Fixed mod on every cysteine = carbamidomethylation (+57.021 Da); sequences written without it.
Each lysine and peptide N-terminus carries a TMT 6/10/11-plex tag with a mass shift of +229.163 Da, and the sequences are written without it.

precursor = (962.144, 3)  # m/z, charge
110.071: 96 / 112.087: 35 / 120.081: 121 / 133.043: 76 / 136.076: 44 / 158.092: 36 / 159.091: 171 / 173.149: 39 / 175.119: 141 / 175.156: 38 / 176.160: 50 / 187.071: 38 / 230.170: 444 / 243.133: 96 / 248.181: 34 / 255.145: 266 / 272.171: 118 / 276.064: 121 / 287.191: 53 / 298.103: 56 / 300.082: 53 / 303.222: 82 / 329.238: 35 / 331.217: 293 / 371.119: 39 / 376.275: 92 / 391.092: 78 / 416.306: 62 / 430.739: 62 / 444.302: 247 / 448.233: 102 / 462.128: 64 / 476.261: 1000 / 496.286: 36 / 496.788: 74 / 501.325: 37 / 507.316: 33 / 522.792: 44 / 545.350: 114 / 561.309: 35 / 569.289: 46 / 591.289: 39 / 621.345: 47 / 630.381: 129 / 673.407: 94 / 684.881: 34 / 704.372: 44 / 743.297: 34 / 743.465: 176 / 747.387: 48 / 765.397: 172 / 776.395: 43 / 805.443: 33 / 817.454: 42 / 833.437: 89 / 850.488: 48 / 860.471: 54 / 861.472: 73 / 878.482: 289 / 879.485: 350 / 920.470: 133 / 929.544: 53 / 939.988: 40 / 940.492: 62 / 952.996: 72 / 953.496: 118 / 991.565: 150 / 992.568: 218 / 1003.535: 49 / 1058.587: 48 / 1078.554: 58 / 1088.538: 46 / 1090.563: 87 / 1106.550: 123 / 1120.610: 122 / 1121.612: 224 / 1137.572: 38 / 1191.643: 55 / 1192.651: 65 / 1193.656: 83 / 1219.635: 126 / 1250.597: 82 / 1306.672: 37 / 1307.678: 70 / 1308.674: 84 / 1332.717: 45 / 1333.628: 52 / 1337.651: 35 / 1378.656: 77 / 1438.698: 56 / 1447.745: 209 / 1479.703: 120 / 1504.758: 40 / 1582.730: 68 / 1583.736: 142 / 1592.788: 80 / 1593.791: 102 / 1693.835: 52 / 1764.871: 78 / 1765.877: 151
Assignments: 112.09: R-NH3 immonium, 133.04: C(cam) immonium, 158.09: y1-NH3, 159.09: W immonium, 175.12: y1, 230.17: intact tag, 303.22: a1, 331.22: b1, 416.31: a2, 444.30: b2, 448.23: y3, 569.29: y7²⁺, 630.38: b3, 743.47: b4, 776.40: y11²⁺, 929.54: b5, 1058.59: b6, 1137.57: y7, 1337.65: y9, 1438.70: y10
Best candidate: TLWLWECDITAEGCKDLCR
How sure: firm
Chemical formula: C120[13C]8H200N30[15N]2O37S3
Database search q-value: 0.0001

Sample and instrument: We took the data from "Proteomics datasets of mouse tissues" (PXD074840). Species: Mus musculus. Recorded for this sample: strain: C57BL/6N; sex: male and female mixed in TMT set. Protease used: trypsin. Acquisition details: instrument Orbitrap Exploris 240, fragmentation HCD.